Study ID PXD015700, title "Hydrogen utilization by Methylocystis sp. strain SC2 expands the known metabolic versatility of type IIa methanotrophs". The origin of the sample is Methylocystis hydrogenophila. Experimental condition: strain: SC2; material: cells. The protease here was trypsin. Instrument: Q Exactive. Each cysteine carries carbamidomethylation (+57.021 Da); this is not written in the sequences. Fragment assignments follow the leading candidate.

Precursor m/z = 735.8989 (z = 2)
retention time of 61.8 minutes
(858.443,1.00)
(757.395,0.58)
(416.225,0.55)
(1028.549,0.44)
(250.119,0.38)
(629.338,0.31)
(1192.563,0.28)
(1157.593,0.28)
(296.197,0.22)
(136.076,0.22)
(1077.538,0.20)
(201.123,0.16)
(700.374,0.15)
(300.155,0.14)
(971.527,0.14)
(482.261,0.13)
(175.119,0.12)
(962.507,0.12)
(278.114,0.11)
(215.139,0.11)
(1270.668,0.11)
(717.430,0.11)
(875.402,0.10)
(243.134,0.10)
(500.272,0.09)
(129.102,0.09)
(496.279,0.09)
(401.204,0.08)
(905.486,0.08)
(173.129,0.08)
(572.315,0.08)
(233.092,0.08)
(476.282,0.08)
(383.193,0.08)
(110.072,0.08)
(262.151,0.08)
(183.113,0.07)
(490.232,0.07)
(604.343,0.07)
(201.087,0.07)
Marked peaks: 858.443 is y10, 757.395 is y9, 416.225 is y4, 1028.549 is y12, 629.338 is y7, 1157.593 is y13, 296.197 is b3-H2O, 201.123 is b2, 700.374 is y8, 300.155 is int(IEG), 971.527 is y11, 482.261 is b5-H2O, 175.119 is y1, 215.139 is int(TI), 1270.668 is y14, 243.134 is int(IE), 500.272 is b5, 401.204 is int(TIEG), 173.129 is a2, 572.315 is y6, 262.151 is y2, 183.113 is b2-H2O
Assignment: VTIEGITGAGGVPGSR (prob. 99%)
Molecular formula: C62H107N19O22; Backbone bonds with an ion: 12 of 15; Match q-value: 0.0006; Measured neutral mass: 1469.783 Da; Order not fixed by the main ion series: V1-T2, G11-V12, P13-G14